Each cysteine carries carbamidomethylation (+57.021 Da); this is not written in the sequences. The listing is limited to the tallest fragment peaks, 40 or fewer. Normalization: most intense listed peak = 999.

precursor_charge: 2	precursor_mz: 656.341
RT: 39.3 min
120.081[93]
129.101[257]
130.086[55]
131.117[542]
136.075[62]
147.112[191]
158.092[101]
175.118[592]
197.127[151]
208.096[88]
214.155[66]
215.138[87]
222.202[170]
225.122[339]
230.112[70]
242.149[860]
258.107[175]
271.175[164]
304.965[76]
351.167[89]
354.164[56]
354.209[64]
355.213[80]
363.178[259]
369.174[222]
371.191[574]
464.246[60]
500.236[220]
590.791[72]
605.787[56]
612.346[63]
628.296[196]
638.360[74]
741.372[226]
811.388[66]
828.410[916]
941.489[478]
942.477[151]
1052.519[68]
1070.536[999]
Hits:
1) LQEISLQHGMR: 99%
Protein: Chromosome transmission fidelity protein 18 homolog (Chtf18, Q8BIW9); Residues: 516-526; Residues whose order the peaks leave open: L1-Q2, G9-M10
Ions assigned: 158.092 (y1-17), 175.118 (y1), 214.155 (a2), 225.122 (b2-17), 230.112 (internal-QE-28), 242.149 (b2), 258.107 (internal-QE), 354.164 (b3-17), 363.178 (y3), 371.191 (b3), 500.236 (y4), 590.791 (y10-18^2), 628.296 (y5), 741.372 (y6), 811.388 (y7-17), 828.410 (y7), 941.489 (y8), 1052.519 (y9-18), 1070.536 (y9)

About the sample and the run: The sample material stems from Mus musculus. Experimental condition: material: male germ cells; fraction: fraction 3. Enzymatic digestion was performed using trypsin. Instrument = Q Exactive HF; fragmentation = HCD.